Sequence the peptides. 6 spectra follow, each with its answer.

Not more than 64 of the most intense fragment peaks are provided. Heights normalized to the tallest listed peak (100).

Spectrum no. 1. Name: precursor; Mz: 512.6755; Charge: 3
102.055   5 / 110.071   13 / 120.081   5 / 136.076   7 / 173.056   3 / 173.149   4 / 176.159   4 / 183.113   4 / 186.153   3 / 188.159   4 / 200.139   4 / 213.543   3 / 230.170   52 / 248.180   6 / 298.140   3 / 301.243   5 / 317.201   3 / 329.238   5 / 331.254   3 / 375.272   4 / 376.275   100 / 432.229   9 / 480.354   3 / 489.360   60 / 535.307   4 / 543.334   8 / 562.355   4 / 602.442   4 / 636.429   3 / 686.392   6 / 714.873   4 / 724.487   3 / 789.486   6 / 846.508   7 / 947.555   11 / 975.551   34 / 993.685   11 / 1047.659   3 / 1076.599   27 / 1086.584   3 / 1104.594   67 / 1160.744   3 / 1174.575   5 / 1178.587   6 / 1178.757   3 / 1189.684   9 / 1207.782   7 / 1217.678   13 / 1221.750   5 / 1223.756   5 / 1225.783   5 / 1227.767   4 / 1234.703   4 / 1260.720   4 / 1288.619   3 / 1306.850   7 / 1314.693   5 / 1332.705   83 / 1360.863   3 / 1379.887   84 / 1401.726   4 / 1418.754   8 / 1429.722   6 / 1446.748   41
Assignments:
  376.275 y1
  489.360 y2
  230.170 tag ion
  993.685 y4
  543.334 b3
  1207.782 y6
  329.238 b1
  120.081 Imm-F
  301.243 a1
  1047.659 b5
  636.429 y3
  1160.744 b6
Proposed peptides: {"[TMT6plex]-VVDK[TMT6plex]FIK[TMT6plex]": "98%"}
Modifications: a TMT 6/10/11-plex tag on the N-terminus, a TMT 6/10/11-plex tag on K4 and a TMT 6/10/11-plex tag on K7
Calculated monoisotopic mass: 1535.0055 Da
Source protein: Conserved oligomeric Golgi complex subunit 4 (COG4, Q9H9E3)
Residues the ladder does not order: V2-D3

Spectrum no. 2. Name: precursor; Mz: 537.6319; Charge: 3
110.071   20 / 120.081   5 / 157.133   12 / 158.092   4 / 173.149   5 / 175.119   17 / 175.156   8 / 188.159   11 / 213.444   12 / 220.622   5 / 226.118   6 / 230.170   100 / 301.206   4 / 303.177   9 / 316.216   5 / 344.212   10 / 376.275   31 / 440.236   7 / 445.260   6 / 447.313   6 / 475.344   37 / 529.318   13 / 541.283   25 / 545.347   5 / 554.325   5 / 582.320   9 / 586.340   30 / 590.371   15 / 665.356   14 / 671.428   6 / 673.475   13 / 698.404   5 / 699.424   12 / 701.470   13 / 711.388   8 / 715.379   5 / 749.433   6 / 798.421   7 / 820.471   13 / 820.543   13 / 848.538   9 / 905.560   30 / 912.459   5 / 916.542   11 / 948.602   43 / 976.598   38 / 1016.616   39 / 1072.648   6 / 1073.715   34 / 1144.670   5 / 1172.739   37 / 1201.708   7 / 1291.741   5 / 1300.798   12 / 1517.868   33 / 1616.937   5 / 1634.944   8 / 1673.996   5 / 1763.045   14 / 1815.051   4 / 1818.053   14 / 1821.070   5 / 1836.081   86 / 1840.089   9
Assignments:
  230.170 tag ion
  586.340 b4
  541.283 y5
  110.071 Imm-H
  175.119 y1
  529.318 b3
  699.424 b5
  303.177 y3
  711.388 y7
  440.236 y4
  798.421 y8
  671.428 a5
  912.459 y9
  220.622 y4²⁺
  158.092 y1-NH3
  301.206 b1
Proposed peptides: {"[TMT6plex]-ALDGINSGITHAGR": "99%"}
Modifications: a TMT 6/10/11-plex tag on the N-terminus
Calculated monoisotopic mass: 1609.8739 Da
Source protein: Suprabasin (SBSN, Q6UWP8)
Residues the ladder does not order: L2-D3, G8-I9, A12-G13

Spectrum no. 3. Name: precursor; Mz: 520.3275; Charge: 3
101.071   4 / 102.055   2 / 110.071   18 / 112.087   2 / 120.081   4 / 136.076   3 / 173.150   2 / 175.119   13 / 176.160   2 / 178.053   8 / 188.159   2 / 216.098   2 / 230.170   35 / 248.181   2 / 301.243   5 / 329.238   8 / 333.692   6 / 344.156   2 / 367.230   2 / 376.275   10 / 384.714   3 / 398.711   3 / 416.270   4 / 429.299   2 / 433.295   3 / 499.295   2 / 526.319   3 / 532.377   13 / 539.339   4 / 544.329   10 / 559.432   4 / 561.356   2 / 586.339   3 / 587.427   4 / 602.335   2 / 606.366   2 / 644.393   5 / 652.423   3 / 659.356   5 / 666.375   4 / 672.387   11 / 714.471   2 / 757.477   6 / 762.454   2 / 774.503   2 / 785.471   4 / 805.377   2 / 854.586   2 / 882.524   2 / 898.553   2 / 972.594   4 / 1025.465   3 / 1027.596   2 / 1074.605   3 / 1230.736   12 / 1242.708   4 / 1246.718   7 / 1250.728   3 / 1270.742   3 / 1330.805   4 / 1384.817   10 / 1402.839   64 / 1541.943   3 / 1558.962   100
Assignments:
  1558.962 precursor
  230.170 tag ion
  532.377 y2
  175.119 y1
  1230.736 y8
  672.387 b4
  544.329 b3
  329.238 b1
  757.477 y4-NH3
  644.393 y3-NH3
  301.243 a1
  785.471 b5
  101.071 Imm-Q
  416.270 b2
  526.319 b3-H2O
  1027.596 b7
  112.087 Imm-R-NH3
  774.503 y4
  898.553 b6
  344.156 SQQ internal
  102.055 Imm-E
Proposed peptides: {"[TMT6plex]-VSQQILEK[TMT6plex]R": "99%"}
Modifications: a TMT 6/10/11-plex tag on the N-terminus and a TMT 6/10/11-plex tag on K8
Calculated monoisotopic mass: 1557.9608 Da
Source protein: Complex I assembly factor ACAD9, mitochondrial (ACAD9, Q9H845)
Residues the ladder does not order: none

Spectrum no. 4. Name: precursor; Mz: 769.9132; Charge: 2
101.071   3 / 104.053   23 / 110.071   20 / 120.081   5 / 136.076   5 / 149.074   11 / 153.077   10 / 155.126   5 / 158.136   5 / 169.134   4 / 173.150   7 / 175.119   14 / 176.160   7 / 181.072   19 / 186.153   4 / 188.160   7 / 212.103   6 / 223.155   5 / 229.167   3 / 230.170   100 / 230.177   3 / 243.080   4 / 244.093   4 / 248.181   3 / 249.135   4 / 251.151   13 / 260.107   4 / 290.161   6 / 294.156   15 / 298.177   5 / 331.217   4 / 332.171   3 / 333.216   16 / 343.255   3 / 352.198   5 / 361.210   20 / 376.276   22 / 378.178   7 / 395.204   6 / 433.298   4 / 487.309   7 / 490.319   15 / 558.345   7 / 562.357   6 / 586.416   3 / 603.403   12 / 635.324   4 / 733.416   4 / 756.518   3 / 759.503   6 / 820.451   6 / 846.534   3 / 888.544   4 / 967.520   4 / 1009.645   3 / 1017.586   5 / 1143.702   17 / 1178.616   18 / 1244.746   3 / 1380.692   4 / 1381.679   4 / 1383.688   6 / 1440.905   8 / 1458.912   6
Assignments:
  230.170 tag ion
  104.053 Imm-M
  376.276 y1
  361.210 b1
  1178.616 y8
  333.216 a1
  820.451 y5
  562.357 y2
  120.081 Imm-F
  733.416 y4
  967.520 y6
Proposed peptides: {"[TMT6plex]-MPNFSGNWK[TMT6plex]": "99%"}
Modifications: a TMT 6/10/11-plex tag on the N-terminus and a TMT 6/10/11-plex tag on K9
Calculated monoisotopic mass: 1537.8117 Da
Source protein: Cellular retinoic acid-binding protein 2 (CRABP2, P29373)
Residues the ladder does not order: P2-N3, G6-N7

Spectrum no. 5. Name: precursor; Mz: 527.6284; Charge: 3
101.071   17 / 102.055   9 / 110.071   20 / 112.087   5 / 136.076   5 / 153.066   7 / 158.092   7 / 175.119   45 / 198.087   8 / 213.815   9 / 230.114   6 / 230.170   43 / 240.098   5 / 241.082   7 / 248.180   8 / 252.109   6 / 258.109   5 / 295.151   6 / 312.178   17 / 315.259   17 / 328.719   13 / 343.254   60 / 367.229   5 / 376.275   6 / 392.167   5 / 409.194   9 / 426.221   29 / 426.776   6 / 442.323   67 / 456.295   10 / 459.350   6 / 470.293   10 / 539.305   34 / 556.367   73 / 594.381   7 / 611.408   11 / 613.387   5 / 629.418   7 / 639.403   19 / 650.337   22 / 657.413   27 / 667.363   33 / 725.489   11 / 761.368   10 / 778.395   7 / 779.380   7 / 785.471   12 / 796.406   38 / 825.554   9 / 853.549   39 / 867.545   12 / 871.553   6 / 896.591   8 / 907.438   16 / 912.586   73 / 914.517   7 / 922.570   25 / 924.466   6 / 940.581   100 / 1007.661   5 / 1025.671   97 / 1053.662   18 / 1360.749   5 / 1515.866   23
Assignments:
  556.367 b3
  442.323 b2
  343.254 b1
  175.119 y1
  230.170 tag ion
  796.406 y6
  539.305 y4
  667.363 y5
  426.221 y3
  657.413 b4
  650.337 y5-NH3
  110.071 Imm-H
  639.403 b4-H2O
  101.071 Imm-Q
  315.259 a1
  312.178 y2
  907.438 y7-NH3
  785.471 b5
  102.055 Imm-E
  409.194 y3-NH3
  629.418 a4
  778.395 y6-H2O
  779.380 y6-NH3
  914.517 b6
  158.092 y1-NH3
  295.151 y2-NH3
  924.466 y7
  252.109 NH internal
  230.114 TQ internal
  240.098 QE-H2O internal
  258.109 QE internal
  112.087 Imm-R-NH3
Proposed peptides: {"[TMT6plex]-IVNTQEQLNHR": "99%"}
Modifications: a TMT 6/10/11-plex tag on the N-terminus
Calculated monoisotopic mass: 1579.8633 Da
Source protein: Spectrin beta chain, non-erythrocytic 2 (SPTBN2, O15020)
Residues the ladder does not order: none

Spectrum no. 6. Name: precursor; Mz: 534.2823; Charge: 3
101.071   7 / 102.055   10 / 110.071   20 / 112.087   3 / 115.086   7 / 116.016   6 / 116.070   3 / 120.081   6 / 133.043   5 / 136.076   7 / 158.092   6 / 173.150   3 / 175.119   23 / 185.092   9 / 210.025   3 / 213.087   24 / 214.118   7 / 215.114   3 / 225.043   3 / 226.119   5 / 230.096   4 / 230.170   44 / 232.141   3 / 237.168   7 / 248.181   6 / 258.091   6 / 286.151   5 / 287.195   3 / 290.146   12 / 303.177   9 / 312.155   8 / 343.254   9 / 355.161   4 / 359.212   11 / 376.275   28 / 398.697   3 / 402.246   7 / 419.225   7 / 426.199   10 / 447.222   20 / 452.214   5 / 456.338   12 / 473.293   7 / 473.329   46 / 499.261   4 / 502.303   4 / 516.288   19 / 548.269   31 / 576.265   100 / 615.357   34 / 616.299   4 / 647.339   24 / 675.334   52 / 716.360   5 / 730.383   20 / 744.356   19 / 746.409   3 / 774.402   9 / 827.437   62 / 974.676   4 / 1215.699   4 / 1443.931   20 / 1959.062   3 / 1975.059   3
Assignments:
  576.265 b3
  827.437 y8
  675.334 b4
  230.170 tag ion
  615.357 y6
  548.269 a3
  647.339 a4
  213.087 PD internal
  175.119 y1
  730.383 y7
  447.222 b2
  516.288 y5
  426.199 PDVN internal
  102.055 Imm-E
  774.402 b5
  303.177 y3
  185.092 PD-CO internal
  312.155 VPD internal
  402.246 y4
  214.118 VN internal
  419.225 a2
  158.092 y1-NH3
  286.151 y3-NH3
  133.043 Imm-C(cam)
  499.261 y5-NH3
  112.087 Imm-R-NH3
  232.141 y2
  287.195 b1
  746.409 a5
  215.114 y2-NH3
Proposed peptides: {"[TMT6plex]-GC[Carbamidomethyl]EVVPDVNVAGR": "99%"}
Modifications: a TMT 6/10/11-plex tag on the N-terminus and carbamidomethylation on C2
Calculated monoisotopic mass: 1599.8242 Da
Source protein: Fermitin family homolog 1 (FERMT1, Q9BQL6)
Residues the ladder does not order: none

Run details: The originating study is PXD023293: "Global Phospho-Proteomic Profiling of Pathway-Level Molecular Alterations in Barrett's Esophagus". The material is from Homo sapiens. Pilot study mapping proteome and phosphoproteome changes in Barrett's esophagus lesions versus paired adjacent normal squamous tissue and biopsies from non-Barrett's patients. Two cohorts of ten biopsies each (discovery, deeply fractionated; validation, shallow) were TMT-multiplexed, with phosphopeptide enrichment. Protease used: trypsin. Spectra were acquired on Q Exactive HF-X. Note that fragments of known charge are reported as if singly charged.